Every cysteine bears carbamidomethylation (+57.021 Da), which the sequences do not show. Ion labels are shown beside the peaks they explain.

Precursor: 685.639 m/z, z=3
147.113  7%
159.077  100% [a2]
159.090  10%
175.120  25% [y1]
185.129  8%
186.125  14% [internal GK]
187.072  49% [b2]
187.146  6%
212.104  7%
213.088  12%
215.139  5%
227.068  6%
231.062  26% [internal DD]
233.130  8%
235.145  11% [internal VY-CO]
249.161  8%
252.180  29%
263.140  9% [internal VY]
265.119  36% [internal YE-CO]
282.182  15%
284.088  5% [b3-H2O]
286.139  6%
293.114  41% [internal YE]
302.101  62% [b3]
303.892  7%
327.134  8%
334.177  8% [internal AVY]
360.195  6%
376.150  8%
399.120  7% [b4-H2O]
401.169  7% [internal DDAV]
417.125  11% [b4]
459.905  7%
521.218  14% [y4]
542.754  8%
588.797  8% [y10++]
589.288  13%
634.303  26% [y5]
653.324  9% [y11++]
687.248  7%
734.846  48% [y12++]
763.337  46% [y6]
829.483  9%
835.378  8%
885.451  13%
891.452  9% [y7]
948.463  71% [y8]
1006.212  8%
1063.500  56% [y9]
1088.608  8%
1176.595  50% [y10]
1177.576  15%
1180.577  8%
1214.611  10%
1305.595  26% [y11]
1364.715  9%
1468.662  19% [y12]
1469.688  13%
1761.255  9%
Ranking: {"DADDAVYELN[Deamidated]GKELCGER": "confident, 99%"}
Modifications: deamidation on N10
Formula: C84H131N23O35S
Theoretical neutral mass: 2053.8899 Da
Matched intensity: 73%
Cleavages seen: 13 of 17
From protein: Serine/arginine-rich splicing factor 6 (SRSF6, Q13247)
Position in protein: 47-64
Measured neutral mass: 2053.895 Da
Residues whose order the peaks leave open: D1-A2, A5-V6, C15-E17

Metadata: Sample: Homo sapiens. The study compares the global phosphoproteomes of two patient-matched colon cancer cell lines, SW480 (primary tumour) and SW620 (lymph node metastasis), to find constitutive signalling changes linked to metastasis. Three replicate samples (A, B, C) were fractionated and enriched for phosphopeptides by IMAC or TiO2, with non-enriched peptide runs also acquired. Recorded for this sample: material: cultured colon cancer cells; method: Q Exactive LC-MS/MS. The protein sample was treated with trypsin for digestion. Fragmentation was done with HCD.